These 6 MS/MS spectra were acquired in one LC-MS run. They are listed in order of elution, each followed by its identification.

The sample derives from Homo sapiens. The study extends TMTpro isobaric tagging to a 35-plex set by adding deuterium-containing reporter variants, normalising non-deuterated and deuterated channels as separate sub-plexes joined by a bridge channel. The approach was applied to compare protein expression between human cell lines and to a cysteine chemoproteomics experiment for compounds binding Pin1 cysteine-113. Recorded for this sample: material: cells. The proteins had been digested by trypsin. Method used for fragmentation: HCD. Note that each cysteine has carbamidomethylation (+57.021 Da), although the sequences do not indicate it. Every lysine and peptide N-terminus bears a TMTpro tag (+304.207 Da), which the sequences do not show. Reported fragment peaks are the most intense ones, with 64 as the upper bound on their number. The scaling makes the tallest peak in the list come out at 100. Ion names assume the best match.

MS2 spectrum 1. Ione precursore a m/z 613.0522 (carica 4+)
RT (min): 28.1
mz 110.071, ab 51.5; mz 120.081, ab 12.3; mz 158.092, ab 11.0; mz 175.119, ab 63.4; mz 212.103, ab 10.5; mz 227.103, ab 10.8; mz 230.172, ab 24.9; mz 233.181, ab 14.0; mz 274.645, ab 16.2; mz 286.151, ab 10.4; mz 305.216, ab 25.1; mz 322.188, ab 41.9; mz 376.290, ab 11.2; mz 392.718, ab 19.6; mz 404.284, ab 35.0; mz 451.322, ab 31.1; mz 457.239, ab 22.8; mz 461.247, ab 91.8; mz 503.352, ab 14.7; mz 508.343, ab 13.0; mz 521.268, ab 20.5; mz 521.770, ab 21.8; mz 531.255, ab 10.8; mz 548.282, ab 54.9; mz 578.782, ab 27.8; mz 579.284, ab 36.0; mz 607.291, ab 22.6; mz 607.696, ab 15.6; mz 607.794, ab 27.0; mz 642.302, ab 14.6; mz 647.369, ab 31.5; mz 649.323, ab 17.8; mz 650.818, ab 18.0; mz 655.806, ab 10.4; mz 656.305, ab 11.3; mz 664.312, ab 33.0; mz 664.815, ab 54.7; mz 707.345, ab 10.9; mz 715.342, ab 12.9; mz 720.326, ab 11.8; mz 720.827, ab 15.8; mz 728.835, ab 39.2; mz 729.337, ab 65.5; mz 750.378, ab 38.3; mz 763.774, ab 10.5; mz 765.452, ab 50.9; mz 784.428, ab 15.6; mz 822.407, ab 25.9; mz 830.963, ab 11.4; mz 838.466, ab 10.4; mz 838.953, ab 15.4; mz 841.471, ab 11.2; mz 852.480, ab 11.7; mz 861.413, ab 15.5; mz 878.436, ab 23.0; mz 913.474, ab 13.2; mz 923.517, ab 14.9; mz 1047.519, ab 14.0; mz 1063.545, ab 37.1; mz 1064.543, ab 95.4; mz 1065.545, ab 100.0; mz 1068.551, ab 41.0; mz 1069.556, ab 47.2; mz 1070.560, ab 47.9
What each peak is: 110.071 (immonium H) | 120.081 (immonium F) | 158.092 (y(1)-17) | 175.119 (y(1)) | 274.645 (y(4)(2+)) | 305.216 (cleaved tag) | 322.188 (y(2)) | 376.290 (a(1)) | 392.718 (b(4)(2+)) | 404.284 (b(1)) | 457.239 (b(5)(2+)) | 521.268 (b(6)(2+)) | 521.770 (b(6)(2+) M+1) | 531.255 (y(4)-17) | 548.282 (y(4)) | 578.782 (b(7)(2+)) | 579.284 (b(7)(2+) M+1) | 607.291 (b(8)(2+)) | 607.794 (b(8)(2+) M+1) | 647.369 (b(3)) | 655.806 (b(9)-17(2+)) | 656.305 (b(9)-17(2+) M+1) | 664.312 (b(9)(2+)) | 664.815 (b(9)(2+) M+1) | 720.326 (b(10)-17(2+)) | 720.827 (b(10)-17(2+) M+1) | 728.835 (b(10)(2+)) | 729.337 (b(10)(2+) M+1) | 750.378 (y(6)) | 784.428 (b(4)) | 861.413 (y(7)-17) | 878.436 (y(7)) | 913.474 (b(5))
Peptide call: VNEHEQDGNELQTTPEFR isolated at M+2
ID confidence: 99%
Modifications: only the fixed ones; Chemical formula: C97[13C]7H160N28[15N]2O38; Matched intensity: 52%; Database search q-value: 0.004; Observed mass: 2448.180 Da (M+2 peak)

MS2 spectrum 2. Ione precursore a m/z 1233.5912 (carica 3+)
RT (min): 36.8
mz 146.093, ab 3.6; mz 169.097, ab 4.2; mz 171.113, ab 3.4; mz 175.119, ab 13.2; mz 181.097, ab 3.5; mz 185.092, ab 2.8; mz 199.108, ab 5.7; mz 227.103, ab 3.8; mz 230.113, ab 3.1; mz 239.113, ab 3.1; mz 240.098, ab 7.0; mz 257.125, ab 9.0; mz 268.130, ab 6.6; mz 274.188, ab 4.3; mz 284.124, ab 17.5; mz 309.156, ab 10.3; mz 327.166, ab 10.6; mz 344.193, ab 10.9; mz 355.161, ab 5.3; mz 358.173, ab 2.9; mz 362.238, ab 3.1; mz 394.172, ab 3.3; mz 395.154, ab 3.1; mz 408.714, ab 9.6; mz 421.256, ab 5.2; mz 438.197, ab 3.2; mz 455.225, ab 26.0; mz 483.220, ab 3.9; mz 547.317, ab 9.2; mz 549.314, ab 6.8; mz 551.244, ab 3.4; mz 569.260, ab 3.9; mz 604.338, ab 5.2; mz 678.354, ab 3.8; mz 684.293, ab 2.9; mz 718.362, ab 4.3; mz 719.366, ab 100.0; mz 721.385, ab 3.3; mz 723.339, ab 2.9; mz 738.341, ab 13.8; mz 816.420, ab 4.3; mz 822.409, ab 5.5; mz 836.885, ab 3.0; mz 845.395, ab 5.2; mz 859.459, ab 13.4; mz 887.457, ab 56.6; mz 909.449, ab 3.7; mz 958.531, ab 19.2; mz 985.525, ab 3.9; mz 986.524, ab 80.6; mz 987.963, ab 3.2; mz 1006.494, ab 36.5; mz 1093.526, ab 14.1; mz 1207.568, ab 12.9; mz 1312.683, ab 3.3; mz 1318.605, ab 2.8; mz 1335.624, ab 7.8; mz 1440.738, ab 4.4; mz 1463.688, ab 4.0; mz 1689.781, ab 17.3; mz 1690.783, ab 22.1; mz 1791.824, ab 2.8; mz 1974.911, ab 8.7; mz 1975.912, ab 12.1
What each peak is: 169.097 (internal PA) | 171.113 (internal AV) | 175.119 (y(1)) | 181.097 (internal PT-18) | 185.092 (internal PS) | 199.108 (internal PT) | 227.103 (internal PE) | 230.113 (internal TQ) | 257.125 (internal QQ) | 274.188 (y(2)) | 284.124 (internal DPA) | 309.156 (internal PTQ-18) | 327.166 (internal PTQ) | 355.161 (internal PEQ) | 358.173 (internal TQQ) | 362.238 (b(1)) | 421.256 (y(3)) | 455.225 (y(8)(2+)) | 483.220 (internal PEQQ) | 547.317 (b(3)) | 549.314 (y(4)) | 569.260 (internal PADPST) | 604.338 (b(4)) | 678.354 (y(5)) | 684.293 (internal PEQQNS) | 719.366 (b(5)) | 723.339 (y(13)-18(2+)) | 816.420 (b(6)) | 822.409 (y(7)) | 836.885 (y(15)-17(2+)) | 845.395 (y(15)(2+)) | 859.459 (a(7)) | 887.457 (b(7)) | 909.449 (y(8)) | 958.531 (a(8)) | 986.524 (b(8)) | 987.963 (y(18)(2+)) | 1006.494 (y(9)) | 1093.526 (y(10)) | 1207.568 (y(11)) | 1312.683 (b(11)) | 1318.605 (y(12)-17) | 1335.624 (y(12)) | 1440.738 (b(12)) | 1463.688 (y(13)) | 1689.781 (y(15)) | 1690.783 (y(15) M+1) | 1974.911 (y(18)) | 1975.912 (y(18) M+1)
Peptide call: GGQGDPAVPTQQPADPSTPEQQNSPSGSEQFVR isolated at M+1
ID confidence: 85%
Modifications: only the fixed ones; Chemical formula: C149[13C]7H242N44[15N]2O58; Matched intensity: 88%; Observed mass: 3697.752 Da (M+1 peak)

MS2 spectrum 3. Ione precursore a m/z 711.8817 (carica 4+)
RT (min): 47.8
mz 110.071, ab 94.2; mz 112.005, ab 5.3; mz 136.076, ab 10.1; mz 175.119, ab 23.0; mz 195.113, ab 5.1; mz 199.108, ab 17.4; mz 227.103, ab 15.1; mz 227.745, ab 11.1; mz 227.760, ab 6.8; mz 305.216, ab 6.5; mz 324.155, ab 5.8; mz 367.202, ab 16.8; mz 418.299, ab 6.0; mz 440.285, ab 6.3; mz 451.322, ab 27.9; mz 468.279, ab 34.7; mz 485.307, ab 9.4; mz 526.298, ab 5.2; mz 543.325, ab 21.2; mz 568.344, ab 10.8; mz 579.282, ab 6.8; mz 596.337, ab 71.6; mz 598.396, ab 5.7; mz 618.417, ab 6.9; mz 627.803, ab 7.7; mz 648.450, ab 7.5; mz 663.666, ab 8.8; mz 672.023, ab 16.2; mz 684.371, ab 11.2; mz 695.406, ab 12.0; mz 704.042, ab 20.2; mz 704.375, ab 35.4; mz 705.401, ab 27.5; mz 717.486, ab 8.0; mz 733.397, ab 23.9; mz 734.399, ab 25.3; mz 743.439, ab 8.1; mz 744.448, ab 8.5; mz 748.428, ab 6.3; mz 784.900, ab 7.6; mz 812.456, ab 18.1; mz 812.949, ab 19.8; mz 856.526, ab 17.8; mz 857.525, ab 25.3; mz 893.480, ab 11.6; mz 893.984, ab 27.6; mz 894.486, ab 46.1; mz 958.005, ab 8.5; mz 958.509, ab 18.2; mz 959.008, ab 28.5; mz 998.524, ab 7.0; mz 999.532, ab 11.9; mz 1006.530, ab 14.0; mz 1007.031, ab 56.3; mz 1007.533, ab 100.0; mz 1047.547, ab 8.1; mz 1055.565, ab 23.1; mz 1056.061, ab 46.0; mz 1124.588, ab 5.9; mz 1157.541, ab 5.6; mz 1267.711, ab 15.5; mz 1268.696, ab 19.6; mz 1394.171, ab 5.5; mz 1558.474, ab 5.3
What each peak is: 110.071 (immonium H) | 136.076 (immonium Y) | 175.119 (y(1)) | 305.216 (cleaved tag) | 324.155 (internal PPE) | 367.202 (b(3)(2+)) | 440.285 (a(1)) | 468.279 (b(1)) | 526.298 (y(5)-17) | 543.325 (y(5)) | 568.344 (a(2)) | 596.337 (b(2)) | 705.401 (a(3)) | 733.397 (b(3)) | 734.399 (b(3) M+1) | 743.439 (y(7)) | 744.448 (y(7) M+1) | 856.526 (y(8)) | 857.525 (y(8) M+1) | 893.480 (y(17)(2+)) | 893.984 (y(17)(2+) M+1) | 894.486 (y(17)(2+) M+2) | 958.005 (y(18)(2+)) | 958.509 (y(18)(2+) M+1) | 959.008 (y(18)(2+) M+2) | 1006.530 (y(19)(2+)) | 1007.031 (y(19)(2+) M+1) | 1007.533 (y(19)(2+) M+2) | 1267.711 (y(12))
Peptide call: YQHPPEYGAARPAQDISLPLSAR isolated at M+3
ID confidence: 90%
Not ruled out: YQHPPEYGAARPAQ(+0.98)DISLPLSAR isolated at M+2, 5%
The 1 Da shift has two readings: isotope or deamidation.
Modifications: only the fixed ones; Chemical formula: C121[13C]7H198N34[15N]2O37; Matched intensity: 64%; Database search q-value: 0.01; Observed mass: 2843.498 Da (M+3 peak)

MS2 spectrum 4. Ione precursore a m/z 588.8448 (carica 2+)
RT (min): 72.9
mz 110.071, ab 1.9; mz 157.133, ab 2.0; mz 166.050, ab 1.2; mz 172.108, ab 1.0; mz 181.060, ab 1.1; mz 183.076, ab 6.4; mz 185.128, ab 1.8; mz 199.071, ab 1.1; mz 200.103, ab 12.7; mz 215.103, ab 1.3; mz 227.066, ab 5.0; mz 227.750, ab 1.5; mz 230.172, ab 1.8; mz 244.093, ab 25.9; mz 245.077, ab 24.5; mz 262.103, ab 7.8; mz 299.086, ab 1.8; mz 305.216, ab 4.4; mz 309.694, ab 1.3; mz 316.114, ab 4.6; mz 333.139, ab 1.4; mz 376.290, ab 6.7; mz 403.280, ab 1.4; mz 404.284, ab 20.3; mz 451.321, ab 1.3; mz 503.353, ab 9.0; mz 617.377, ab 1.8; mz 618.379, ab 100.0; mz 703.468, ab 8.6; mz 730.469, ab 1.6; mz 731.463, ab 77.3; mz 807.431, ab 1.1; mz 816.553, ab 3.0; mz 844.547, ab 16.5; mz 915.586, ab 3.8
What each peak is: 157.133 (internal LA-28) | 172.108 (internal AQ-28) | 185.128 (internal LA) | 200.103 (internal AQ) | 215.103 (internal VD) | 244.093 (y(2)-18) | 245.077 (y(2)-17) | 262.103 (y(2)) | 305.216 (cleaved tag) | 316.114 (y(3)-17) | 333.139 (y(3)) | 376.290 (a(1)) | 404.284 (b(1)) | 503.353 (b(2)) | 618.379 (b(3)) | 703.468 (a(4)) | 731.463 (b(4)) | 816.553 (a(5)) | 844.547 (b(5)) | 915.586 (b(6))
Peptide call: VVDLLAQD
ID confidence: 99%
Modifications: only the fixed ones; Chemical formula: C46[13C]7H90N10[15N]2O17; Matched intensity: 92%; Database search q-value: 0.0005; Observed mass: 1175.675 Da

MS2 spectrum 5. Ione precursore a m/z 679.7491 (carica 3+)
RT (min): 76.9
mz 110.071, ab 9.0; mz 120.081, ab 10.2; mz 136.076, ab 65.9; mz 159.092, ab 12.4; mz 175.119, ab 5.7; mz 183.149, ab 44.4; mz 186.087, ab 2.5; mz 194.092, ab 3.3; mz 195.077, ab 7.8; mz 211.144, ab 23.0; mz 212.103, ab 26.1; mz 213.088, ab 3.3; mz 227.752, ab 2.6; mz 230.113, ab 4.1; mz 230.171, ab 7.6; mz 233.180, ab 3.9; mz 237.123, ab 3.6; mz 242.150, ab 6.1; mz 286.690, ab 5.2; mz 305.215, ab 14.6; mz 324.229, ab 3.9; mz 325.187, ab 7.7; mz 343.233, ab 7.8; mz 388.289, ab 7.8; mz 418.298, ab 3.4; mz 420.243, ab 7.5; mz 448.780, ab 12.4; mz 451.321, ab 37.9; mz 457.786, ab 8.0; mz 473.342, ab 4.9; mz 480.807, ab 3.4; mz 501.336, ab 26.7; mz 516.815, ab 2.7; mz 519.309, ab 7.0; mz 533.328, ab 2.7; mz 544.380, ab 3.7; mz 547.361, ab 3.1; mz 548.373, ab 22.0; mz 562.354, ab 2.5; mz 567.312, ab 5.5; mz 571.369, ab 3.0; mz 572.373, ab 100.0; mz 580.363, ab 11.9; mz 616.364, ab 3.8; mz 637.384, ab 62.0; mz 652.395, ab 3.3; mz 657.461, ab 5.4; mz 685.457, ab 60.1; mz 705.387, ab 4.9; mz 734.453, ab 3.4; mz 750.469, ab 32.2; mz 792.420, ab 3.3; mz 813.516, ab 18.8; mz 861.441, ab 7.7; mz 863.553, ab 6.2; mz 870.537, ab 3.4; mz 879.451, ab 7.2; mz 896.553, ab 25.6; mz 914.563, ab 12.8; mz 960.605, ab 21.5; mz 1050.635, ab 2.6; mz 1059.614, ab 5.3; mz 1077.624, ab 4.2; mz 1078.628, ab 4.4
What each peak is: 136.076 (immonium Y) | 183.149 (internal PI-28) | 211.144 (internal PI) | 212.103 (internal QT-18) | 230.113 (internal QT) | 242.150 (internal IQ) | 305.215 (cleaved tag) | 324.229 (internal PIL) | 451.321 (y(1)) | 473.342 (a(2)) | 480.807 (y(6)(2+)) | 501.336 (b(2)) | 544.380 (a(3)) | 562.354 (y(2)-18) | 572.373 (b(3)) | 580.363 (y(2)) | 637.384 (y(3)) | 657.461 (a(4)) | 685.457 (b(4)) | 750.469 (y(4)) | 813.516 (b(5)) | 863.553 (y(5)) | 896.553 (b(6)-18) | 914.563 (b(6)) | 960.605 (y(6)) | 1059.614 (b(7)-18) | 1077.624 (b(7)) | 1078.628 (b(7) M+1)
Peptide call: PVAIQTYPILGEK
ID confidence: 99%
Modifications: only the fixed ones; Chemical formula: C83[13C]14H159N17[15N]4O25; Matched intensity: 75%; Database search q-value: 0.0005; Observed mass: 2036.225 Da

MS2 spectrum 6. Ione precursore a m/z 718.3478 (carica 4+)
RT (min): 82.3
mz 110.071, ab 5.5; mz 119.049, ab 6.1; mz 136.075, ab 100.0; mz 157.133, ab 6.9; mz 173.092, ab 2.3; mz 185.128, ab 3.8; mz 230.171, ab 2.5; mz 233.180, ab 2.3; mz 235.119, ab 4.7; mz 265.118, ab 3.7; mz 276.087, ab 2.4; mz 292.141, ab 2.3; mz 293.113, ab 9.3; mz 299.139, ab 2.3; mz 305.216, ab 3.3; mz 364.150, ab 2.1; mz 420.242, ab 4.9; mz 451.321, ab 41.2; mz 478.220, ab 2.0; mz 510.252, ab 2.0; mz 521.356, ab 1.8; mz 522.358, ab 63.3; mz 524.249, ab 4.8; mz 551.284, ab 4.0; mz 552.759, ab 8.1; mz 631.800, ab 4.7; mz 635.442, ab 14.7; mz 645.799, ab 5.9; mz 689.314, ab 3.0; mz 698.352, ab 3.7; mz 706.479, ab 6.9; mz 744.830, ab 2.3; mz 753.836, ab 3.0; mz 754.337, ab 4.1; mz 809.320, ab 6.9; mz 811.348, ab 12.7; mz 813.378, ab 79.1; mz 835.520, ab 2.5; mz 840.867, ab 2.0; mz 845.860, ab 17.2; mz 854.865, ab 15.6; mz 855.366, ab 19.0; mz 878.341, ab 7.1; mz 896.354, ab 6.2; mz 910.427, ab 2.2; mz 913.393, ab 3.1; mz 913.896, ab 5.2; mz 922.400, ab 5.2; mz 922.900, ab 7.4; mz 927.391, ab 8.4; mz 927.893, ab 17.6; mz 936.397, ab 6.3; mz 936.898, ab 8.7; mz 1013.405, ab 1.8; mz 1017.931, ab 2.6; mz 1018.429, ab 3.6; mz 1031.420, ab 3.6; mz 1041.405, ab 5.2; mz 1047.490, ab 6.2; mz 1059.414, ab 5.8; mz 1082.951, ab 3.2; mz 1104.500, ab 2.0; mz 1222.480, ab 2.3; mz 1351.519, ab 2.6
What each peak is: 110.071 (immonium H) | 136.075 (immonium Y) | 157.133 (internal AL-28) | 185.128 (internal AL) | 235.119 (internal PH) | 265.118 (internal YE-28) | 292.141 (internal PHG) | 293.113 (internal YE) | 305.216 (cleaved tag) | 364.150 (internal YEA) | 420.242 (b(1)) | 451.321 (y(1)) | 478.220 (internal PHGW) | 522.358 (y(2)) | 524.249 (b(6)(2+)) | 551.284 (b(2)) | 552.759 (b(7)(2+)) | 635.442 (y(3)) | 645.799 (b(8)(2+)) | 689.314 (b(9)(2+)) | 698.352 (b(3)) | 706.479 (y(4)) | 744.830 (b(10)-18(2+)) | 753.836 (b(10)(2+)) | 754.337 (b(10)(2+) M+1) | 811.348 (b(11)(2+)) | 813.378 (b(4)) | 835.520 (y(5)) | 845.860 (b(12)-18(2+)) | 854.865 (b(12)(2+)) | 855.366 (b(12)(2+) M+1) | 910.427 (b(5)) | 927.391 (b(13)-18(2+)) | 927.893 (b(13)-18(2+) M+1) | 936.397 (b(13)(2+)) | 936.898 (b(13)(2+) M+1) | 1017.931 (b(14)(2+)) | 1018.429 (b(14)(2+) M+1) | 1047.490 (b(6))
Peptide call: DMFDPHGWSEDSYYEALAK isolated at M+1
ID confidence: 99%
Modifications: only the fixed ones; Chemical formula: C118[13C]14H187N25[15N]4O40S; Matched intensity: 84%; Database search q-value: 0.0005; Observed mass: 2869.362 Da (M+1 peak)